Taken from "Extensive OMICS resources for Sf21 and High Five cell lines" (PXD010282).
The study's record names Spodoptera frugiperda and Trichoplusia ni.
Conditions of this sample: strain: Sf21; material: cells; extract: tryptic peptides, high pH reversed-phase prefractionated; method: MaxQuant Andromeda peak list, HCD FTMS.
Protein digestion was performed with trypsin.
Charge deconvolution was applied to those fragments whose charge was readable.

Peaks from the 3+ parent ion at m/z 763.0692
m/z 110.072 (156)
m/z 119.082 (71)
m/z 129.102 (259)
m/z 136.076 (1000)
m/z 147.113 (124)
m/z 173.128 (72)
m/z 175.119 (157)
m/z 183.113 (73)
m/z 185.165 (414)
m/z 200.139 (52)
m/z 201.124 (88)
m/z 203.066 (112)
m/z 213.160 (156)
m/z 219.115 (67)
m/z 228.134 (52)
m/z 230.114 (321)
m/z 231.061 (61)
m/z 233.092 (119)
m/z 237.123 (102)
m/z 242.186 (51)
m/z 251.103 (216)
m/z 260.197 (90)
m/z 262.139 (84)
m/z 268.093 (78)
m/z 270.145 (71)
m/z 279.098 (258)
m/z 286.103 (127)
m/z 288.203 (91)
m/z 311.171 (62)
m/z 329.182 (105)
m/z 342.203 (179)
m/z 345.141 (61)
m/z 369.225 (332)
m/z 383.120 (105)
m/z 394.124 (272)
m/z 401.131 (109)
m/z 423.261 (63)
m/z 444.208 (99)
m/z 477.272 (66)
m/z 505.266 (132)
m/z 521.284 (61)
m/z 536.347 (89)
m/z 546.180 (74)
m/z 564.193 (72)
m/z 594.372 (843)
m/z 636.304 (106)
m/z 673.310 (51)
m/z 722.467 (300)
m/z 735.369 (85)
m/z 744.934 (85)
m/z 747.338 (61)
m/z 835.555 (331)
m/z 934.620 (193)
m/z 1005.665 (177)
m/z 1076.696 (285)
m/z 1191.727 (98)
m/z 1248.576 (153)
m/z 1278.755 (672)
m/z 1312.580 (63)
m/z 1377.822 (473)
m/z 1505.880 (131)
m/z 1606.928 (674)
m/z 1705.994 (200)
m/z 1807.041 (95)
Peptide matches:
#1 YDDSTVTQVSDAAVLKPKPPR, 0.99
Chemical formula: C100H163N27O34
Theoretical neutral mass: 2286.1856 Da
Mass error: +0.1 ppm
Intensity explained: 74%
Cleavages seen: 17 of 20
Precursor neutral mass: 2286.186 Da
Order not shown by the fragments: Y1-D2, P17-K18
Explained peaks: 136.076 (Imm-Y), 173.128 (int TV-CO), 175.119 (y1), 183.113 (int TV-H2O), 185.165 (int VL-CO), 200.139 (int QV-CO), 201.124 (int TV), 203.066 (int DS), 213.160 (int VL), 228.134 (int QV), 230.114 (int TQ), 231.061 (int DD), 242.186 (int LK), 251.103 (a2), 279.098 (b2), 311.171 (int VTQ-H2O), 329.182 (int VTQ), 345.141 (int SDAA), 369.225 (y3), 394.124 (b3), 564.193 (b5-H2O), 594.372 (y5), 722.467 (y6), 744.934 (y14-NH3²⁺), 835.555 (y7), 934.620 (y8), 1005.665 (y9), 1076.696 (y10), 1191.727 (y11), 1278.755 (y12), 1377.822 (y13), 1505.880 (y14), 1606.928 (y15), 1705.994 (y16), 1807.041 (y17)